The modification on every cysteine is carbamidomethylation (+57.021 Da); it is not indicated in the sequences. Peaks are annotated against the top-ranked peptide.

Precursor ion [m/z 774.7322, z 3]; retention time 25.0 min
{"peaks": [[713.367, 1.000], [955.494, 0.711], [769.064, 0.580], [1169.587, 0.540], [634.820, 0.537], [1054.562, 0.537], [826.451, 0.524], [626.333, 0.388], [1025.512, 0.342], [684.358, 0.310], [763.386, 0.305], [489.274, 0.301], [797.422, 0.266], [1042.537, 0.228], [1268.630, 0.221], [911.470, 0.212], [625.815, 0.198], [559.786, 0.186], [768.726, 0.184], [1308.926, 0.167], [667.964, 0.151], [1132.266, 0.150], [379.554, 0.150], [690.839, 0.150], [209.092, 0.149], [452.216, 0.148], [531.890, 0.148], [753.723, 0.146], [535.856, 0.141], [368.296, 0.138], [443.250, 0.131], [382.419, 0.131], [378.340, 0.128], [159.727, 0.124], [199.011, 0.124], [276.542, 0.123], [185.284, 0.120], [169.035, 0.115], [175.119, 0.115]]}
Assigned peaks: 175.119 = y1, 489.274 = y4, 626.333 = y5, 713.367 = y6, 826.451 = y7, 955.494 = y8, 1054.562 = y9, 1169.587 = y10, 763.386 = y13(2+), 797.422 = b8, 911.470 = b9, 1025.512 = b10, 1268.630 = b12, 634.820 = b12(2+), 684.358 = b13(2+), 625.815 = b12-H2O(2+), 768.726 = p-H2O(3+), 769.064 = p-NH3(3+)
Proposed sequence: LGAGLRNDNNKDVELSHTVNR (prob. 0.99)
Mods: none
Formula: C95H160N34O34
Monoisotopic mass: 2321.1836 Da
Error: -3.8 ppm
Explained intensity: 70%
Bonds covered: 11 of 20
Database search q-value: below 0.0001
Protein's organism: Flavobacterium johnsoniae
Residues whose order the peaks leave open: L1-D8, T18-N20

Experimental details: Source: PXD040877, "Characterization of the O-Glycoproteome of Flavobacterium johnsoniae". The sample material stems from Flavobacterium johnsoniae UW101. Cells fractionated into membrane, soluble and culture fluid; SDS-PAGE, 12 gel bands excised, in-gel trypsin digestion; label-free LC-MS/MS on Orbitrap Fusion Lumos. Experimental condition: strain: UW101; extract: SDS-PAGE gel bands, trypsin digest. The proteins were cleaved with trypsin. Spectrometer: Orbitrap Fusion Lumos.